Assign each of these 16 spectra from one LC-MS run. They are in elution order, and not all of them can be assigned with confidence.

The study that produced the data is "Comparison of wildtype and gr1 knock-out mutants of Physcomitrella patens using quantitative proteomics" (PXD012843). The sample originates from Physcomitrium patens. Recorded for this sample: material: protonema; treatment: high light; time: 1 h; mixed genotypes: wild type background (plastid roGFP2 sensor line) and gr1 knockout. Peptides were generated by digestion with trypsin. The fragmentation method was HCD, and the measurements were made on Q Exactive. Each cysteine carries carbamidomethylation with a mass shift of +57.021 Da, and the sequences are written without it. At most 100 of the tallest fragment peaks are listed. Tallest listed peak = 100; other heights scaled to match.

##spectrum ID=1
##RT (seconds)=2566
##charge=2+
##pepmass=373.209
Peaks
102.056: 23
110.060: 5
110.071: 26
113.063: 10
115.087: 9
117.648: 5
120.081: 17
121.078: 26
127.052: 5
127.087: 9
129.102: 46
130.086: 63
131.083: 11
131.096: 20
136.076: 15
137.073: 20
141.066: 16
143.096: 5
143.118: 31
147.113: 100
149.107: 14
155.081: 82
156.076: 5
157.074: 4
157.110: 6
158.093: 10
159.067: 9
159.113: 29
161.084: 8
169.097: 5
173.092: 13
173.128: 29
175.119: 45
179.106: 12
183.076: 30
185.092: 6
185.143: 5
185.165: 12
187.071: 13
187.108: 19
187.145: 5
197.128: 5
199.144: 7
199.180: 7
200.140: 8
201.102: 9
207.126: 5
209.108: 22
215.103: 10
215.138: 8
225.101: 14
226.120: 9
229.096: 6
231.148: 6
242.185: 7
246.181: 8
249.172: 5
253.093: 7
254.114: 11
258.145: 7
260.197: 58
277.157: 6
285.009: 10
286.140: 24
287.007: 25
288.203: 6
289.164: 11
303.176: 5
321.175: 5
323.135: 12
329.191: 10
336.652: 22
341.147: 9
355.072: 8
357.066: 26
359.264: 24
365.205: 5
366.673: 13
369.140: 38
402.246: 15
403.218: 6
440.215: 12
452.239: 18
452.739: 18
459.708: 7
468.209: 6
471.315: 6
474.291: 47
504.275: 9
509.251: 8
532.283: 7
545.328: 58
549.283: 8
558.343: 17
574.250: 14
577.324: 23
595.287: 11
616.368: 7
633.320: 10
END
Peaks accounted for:
147.11  y1 +K
260.20  y2 +I
359.26  y3 +V
474.29  y4 +D
545.33  y5 +A
616.37  y6 +A
129.10  y1-H2O
130.09  y1-NH3
242.19  y2-H2O
183.08  b2-H2O
254.11  b3-H2O
369.14  b4-H2O
468.21  b5-H2O
102.06  a1
173.09  a2
286.14  internal ADV
Match: EAADVIK, probability 0.99
Order not fixed by the main ion series: none

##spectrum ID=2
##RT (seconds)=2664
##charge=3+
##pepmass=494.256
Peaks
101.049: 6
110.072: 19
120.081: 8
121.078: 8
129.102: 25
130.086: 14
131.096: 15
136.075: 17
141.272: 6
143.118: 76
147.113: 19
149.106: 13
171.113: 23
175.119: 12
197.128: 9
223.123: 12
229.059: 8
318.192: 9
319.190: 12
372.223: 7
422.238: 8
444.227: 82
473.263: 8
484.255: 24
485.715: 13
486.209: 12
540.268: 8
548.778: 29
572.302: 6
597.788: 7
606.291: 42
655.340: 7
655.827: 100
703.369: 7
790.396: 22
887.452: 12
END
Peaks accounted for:
175.12  y1 +R
484.26  y7++
548.78  y8++ +E
606.29  y9++ +D
655.83  y10++ +V
171.11  b2 +AV
540.27  y8-NH3++
143.12  a2
110.07  H immonium
Match: AVVDEHREELQR, probability 0.90
Order not fixed by the main ion series: A1-V2, H6-Q11

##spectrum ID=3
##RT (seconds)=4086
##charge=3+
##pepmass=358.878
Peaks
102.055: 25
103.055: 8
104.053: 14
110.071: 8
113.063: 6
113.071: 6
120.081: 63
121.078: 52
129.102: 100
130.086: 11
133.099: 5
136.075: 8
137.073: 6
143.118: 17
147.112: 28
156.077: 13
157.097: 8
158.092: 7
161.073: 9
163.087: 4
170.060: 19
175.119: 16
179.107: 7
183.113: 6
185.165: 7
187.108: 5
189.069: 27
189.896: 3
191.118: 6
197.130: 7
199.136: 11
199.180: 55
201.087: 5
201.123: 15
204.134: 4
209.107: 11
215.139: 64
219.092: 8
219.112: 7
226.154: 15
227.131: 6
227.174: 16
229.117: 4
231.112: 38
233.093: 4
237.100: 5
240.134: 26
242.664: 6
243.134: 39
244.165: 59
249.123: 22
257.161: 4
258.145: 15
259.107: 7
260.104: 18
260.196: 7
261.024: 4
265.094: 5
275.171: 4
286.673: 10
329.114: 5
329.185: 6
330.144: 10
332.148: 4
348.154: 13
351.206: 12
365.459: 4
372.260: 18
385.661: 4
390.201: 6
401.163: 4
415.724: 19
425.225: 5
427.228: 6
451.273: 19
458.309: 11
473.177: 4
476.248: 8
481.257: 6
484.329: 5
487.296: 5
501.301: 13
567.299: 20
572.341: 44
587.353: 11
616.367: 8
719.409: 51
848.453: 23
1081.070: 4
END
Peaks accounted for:
147.11  y1 +K
244.17  y2 +P
372.26  y3 +K
501.30  y4 +E
572.34  y5 +A
286.67  y5++
719.41  y6 +F
848.45  y7 +E
227.17  b2 +II
129.10  y1-H2O
130.09  y1-NH3
226.15  y2-H2O
351.21  y6-H2O++
415.72  y7-H2O++
199.18  a2
330.14  internal EFA-H2O
348.15  internal EFA
390.20  internal IEF
476.25  internal FAEK
102.06  E immonium
120.08  F immonium
Match: IIEFAEKPK, probability 0.99
Order not fixed by the main ion series: none

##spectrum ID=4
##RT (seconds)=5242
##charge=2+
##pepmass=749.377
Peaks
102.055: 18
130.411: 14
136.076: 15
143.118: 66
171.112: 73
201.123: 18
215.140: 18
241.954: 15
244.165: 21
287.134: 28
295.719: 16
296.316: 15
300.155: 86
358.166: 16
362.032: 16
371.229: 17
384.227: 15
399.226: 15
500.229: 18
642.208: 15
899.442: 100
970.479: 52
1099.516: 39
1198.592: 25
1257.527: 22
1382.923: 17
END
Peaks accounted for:
244.17  y2 +PK
899.44  y9
970.48  y10 +A
1099.52  y11 +E
1198.59  y12 +V
171.11  b2 +AV
300.16  b3 +E
399.23  b4 +V
384.23  y4-H2O
143.12  a2
371.23  a4
102.06  E immonium
Match: AVEVEAPEAEASAPK, probability 0.90
Order not fixed by the main ion series: A1-V2, P7-A13, P14-K15

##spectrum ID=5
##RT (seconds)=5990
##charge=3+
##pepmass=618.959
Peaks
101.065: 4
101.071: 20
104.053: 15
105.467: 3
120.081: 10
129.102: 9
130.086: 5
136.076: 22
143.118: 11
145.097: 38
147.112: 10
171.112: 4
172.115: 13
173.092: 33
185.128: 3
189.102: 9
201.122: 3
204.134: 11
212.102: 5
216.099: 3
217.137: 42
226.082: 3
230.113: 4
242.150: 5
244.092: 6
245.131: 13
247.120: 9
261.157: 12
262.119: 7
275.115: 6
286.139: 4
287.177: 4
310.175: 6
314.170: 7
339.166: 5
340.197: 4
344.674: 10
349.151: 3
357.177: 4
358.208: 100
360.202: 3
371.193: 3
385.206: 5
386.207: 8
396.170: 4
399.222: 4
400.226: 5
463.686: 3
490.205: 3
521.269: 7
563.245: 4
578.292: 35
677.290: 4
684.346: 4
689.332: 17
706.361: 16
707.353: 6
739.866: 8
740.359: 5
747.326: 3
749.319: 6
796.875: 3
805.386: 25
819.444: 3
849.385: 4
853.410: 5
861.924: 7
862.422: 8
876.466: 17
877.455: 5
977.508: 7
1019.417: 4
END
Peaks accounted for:
147.11  y1 +K
204.13  y2 +G
261.16  y3 +G
358.21  y4 +P
521.27  y5 +Y
578.29  y6 +G
706.36  y7 +Q
819.44  y8 +L
876.47  y9 +G
977.51  y10 +T
173.09  b2 +TA
563.25  b5 +ENF
677.29  b6 +N
129.10  y1-H2O
130.09  y1-NH3
340.20  y4-H2O
689.33  y7-NH3
1019.42  b10-NH3
145.10  a2
143.12  internal GL-CO
171.11  internal GL
212.10  internal PGG
216.10  internal EN-CO
226.08  internal EN-H2O
242.15  internal LQ
244.09  internal EN
262.12  internal NF
349.15  internal QGY
490.21  internal NFNN
101.07  Q immonium
120.08  F immonium
136.08  Y immonium
Match: TAENFNNSTGLQGYPGGK, probability 0.99
Order not fixed by the main ion series: T1-A2, E3-F5, N7-S8

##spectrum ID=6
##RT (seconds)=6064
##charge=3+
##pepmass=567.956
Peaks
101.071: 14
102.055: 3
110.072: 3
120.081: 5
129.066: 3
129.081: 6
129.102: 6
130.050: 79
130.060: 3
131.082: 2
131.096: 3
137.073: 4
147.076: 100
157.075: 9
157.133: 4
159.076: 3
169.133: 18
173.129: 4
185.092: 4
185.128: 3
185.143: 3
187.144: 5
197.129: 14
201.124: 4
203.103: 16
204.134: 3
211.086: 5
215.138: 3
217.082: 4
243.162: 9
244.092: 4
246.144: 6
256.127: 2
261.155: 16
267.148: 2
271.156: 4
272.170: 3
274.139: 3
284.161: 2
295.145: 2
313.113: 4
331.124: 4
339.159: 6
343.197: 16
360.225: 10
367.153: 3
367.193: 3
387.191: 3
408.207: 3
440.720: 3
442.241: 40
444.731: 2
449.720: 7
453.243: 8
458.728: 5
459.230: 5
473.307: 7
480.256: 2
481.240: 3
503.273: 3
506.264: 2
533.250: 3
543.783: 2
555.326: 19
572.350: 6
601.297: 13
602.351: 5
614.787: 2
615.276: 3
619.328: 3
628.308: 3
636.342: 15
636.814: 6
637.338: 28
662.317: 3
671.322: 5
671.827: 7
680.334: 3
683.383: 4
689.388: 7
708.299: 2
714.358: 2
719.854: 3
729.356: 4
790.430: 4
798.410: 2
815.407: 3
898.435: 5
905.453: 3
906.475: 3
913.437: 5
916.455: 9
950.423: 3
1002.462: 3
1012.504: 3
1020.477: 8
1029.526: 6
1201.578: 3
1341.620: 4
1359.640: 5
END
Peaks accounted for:
147.08  y1 +Q
246.14  y2 +V
343.20  y3 +P
480.26  b4
714.36  b6 +SF
815.41  b7 +T
408.21  b7++
916.46  b8 +T
458.73  b8++
1029.53  b9 +I
543.78  b10++ +G
1201.58  b11 +D
601.30  b11++
636.81  b12++ +A
1359.64  b13 +S
680.33  b13++
129.07  y1-H2O
130.05  y1-NH3
898.44  b8-H2O
449.72  b8-H2O++
1012.50  b9-NH3
506.26  b9-H2O++
628.31  b12-NH3++
671.32  b13-H2O++
671.83  b13-NH3++
719.85  b14-H2O++
131.08  internal AS-CO
159.08  internal AS
169.13  internal PV-CO
185.09  internal SP
187.14  internal TI-CO
197.13  internal PV
203.10  internal TT
215.14  internal TI
244.09  internal GDA
256.13  internal ASP
284.16  internal SPV
331.12  internal GDAS
101.07  Q immonium
110.07  H immonium
120.08  F immonium
459.23  b8++ iso1
Match: KVHDSFTTIGDASPVQ, probability 0.99
Order not fixed by the main ion series: K1-D4, S5-F6

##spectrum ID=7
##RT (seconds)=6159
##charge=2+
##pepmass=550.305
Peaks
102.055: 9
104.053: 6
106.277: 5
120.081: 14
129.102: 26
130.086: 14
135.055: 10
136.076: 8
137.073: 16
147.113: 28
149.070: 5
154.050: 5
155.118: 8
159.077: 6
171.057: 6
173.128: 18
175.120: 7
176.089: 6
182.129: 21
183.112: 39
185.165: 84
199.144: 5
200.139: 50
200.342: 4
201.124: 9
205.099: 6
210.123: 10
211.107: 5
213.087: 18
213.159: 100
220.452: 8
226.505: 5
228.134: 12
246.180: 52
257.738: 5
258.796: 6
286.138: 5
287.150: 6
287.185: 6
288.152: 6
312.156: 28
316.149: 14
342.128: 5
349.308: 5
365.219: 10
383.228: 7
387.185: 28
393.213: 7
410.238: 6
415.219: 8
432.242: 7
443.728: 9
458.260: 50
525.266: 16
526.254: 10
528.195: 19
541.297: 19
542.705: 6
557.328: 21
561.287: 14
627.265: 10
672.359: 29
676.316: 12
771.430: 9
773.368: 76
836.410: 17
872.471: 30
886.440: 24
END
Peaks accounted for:
147.11  y1 +K
246.18  y2 +V
458.26  y4 +PD
557.33  y5 +V
672.36  y6 +D
771.43  y7 +V
872.47  y8 +T
228.13  b2 +QV
129.10  y1-H2O
130.09  y1-NH3
210.12  b2-H2O
211.11  b2-NH3
312.16  b3-NH3
410.24  b4-H2O
525.27  b5-H2O
526.25  b5-NH3
836.41  b8-H2O
200.14  a2
541.30  precursor-H2O++
316.15  internal TVD
415.22  internal VTVD
Match: QVTVDVPDVK, probability 0.99
Order not fixed by the main ion series: Q1-V2, P7-D8

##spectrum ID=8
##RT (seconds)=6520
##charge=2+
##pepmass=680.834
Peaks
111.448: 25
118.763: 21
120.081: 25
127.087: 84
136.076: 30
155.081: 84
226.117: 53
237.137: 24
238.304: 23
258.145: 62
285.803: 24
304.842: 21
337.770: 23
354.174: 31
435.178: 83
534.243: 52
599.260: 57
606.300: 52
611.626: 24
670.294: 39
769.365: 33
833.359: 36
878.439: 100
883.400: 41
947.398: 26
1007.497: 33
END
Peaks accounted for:
878.44  y7
1007.50  y8 +E
155.08  b2 +GP
226.12  b3 +A
354.17  b4 +Q
127.09  a2
120.08  F immonium
Match: GPAQEPDCFIVK, probability 0.90
Order not fixed by the main ion series: G1-P2, P6-K12

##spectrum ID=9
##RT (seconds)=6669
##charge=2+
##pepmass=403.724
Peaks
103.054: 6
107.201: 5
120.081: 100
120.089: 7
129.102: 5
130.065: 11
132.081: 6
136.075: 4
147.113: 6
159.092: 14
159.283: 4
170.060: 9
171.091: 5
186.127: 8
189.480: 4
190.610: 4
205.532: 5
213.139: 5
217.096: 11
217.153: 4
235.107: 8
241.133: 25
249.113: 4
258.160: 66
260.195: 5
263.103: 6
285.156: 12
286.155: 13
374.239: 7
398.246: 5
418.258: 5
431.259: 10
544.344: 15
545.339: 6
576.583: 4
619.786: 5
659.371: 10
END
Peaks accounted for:
147.11  y1 +K
260.20  y2 +L
374.24  y3 +N
431.26  y4 +G
544.34  y5 +I
659.37  y6 +D
263.10  b2 +FD
129.10  y1-H2O
235.11  a2
285.16  internal IGN
120.08  F immonium
Match: FDIGNLK, probability 0.99
Order not fixed by the main ion series: none

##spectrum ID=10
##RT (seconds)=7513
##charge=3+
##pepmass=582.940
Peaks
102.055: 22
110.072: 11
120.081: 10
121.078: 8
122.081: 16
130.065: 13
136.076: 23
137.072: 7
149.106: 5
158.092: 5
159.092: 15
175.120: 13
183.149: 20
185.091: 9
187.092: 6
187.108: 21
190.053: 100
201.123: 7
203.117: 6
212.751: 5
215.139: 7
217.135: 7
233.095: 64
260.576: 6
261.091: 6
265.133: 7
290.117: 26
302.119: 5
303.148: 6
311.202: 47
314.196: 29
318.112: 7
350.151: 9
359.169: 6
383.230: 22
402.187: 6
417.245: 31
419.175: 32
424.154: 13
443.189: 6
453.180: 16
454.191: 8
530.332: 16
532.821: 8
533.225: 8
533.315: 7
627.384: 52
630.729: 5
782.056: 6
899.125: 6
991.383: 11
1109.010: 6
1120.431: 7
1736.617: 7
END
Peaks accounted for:
175.12  y1 +R
417.25  y3 +LE
530.33  y4 +I
627.38  y5 +P
314.20  y5++
533.23  b4
991.38  b8
1120.43  b9 +E
158.09  y1-NH3
102.06  E immonium
110.07  H immonium
136.08  Y immonium
Match: TYHMLDDDEPILER, probability 0.90
Order not fixed by the main ion series: T1-M4, L5-D8, L12-E13

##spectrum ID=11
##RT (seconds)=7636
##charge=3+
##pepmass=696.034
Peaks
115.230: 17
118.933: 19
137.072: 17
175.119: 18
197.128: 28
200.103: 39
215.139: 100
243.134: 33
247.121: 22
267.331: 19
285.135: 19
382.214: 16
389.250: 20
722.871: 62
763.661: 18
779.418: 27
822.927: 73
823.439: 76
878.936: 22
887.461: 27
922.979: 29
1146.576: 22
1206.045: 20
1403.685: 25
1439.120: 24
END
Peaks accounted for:
175.12  y1 +R
389.25  y3 +TL
1146.58  y9
722.87  y12++ +ANL
779.42  y13++ +L
822.93  y14++ +S
243.13  b2 +EL
215.14  a2
200.10  internal AQ
Match: ELAQSLANLEEQKQDTLR, probability 0.90
Order not fixed by the main ion series: E1-L2, A3-Q4, A7-L9, E10-D15, T16-L17

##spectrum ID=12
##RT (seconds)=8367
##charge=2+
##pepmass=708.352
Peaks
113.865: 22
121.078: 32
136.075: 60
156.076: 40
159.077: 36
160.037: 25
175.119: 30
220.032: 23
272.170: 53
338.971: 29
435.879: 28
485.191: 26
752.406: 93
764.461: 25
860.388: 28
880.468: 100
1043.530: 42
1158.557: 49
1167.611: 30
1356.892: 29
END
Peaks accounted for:
175.12  y1 +R
272.17  y2 +P
752.41  y6
880.47  y7 +Q
1043.53  y8 +Y
1158.56  y9 +D
159.08  b2 +GT
136.08  Y immonium
Match: GTVDYQGYIFPR, probability 0.99
Order not fixed by the main ion series: G1-T2, G7-F10

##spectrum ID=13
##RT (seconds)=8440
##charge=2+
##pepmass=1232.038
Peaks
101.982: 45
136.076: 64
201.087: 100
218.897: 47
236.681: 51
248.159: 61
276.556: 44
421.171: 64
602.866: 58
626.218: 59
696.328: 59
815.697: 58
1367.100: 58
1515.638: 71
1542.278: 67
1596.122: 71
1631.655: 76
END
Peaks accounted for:
248.16  y2 +TK
696.33  y6
1515.64  y15
201.09  b2 +EA
421.17  internal EYQ
136.08  Y immonium
Match: EAIEYQVDGSEDTGSSVFDDATK, probability 0.60; anything else, probability 0.40

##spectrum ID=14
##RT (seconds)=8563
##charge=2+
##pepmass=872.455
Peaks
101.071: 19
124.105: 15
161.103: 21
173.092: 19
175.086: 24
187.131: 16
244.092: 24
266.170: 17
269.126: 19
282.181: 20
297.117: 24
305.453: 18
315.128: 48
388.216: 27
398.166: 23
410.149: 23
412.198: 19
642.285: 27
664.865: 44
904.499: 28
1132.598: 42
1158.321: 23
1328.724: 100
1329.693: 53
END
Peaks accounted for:
388.22  y4
904.50  y8
1132.60  y10 +EV
1328.72  y12 +PV
664.87  y12++
244.09  b2 +EN
315.13  b3 +A
297.12  b3-H2O
398.17  b4-H2O
173.09  internal AT
101.07  Q immonium
Match: ENATPVEVFQQIGPSK, probability 0.90
Order not fixed by the main ion series: E1-N2, P5-V6, E7-V8, F9-I12, G13-K16

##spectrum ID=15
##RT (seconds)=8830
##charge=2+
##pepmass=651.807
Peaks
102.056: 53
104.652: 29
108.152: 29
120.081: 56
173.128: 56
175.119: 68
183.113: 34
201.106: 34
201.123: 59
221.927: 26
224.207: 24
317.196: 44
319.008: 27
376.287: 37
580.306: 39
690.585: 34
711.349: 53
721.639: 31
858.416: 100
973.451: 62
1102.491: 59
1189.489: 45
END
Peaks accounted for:
175.12  y1 +R
580.31  y4 +ELY
711.35  y5 +M
858.42  y6 +F
973.45  y7 +D
1102.49  y8 +E
201.12  b2 +LS
183.11  b2-H2O
173.13  a2
102.06  E immonium
120.08  F immonium
Match: LSEDFMELYR, probability 0.99
Order not fixed by the main ion series: L1-S2, E7-Y9

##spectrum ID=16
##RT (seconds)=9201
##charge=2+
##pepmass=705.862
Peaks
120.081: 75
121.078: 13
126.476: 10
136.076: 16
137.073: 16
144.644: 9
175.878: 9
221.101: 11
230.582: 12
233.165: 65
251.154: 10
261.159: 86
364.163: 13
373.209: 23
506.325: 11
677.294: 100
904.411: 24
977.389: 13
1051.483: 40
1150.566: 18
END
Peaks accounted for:
364.16  y3 +GCK
677.29  y6 +PSE
904.41  y8 +NI
1051.48  y9 +F
1150.57  y10 +V
261.16  b2 +FL
233.17  a2
120.08  F immonium
Match: FLVFNIPSEGCK, probability 0.90
Order not fixed by the main ion series: F1-L2, N5-I6, P7-E9, G10-K12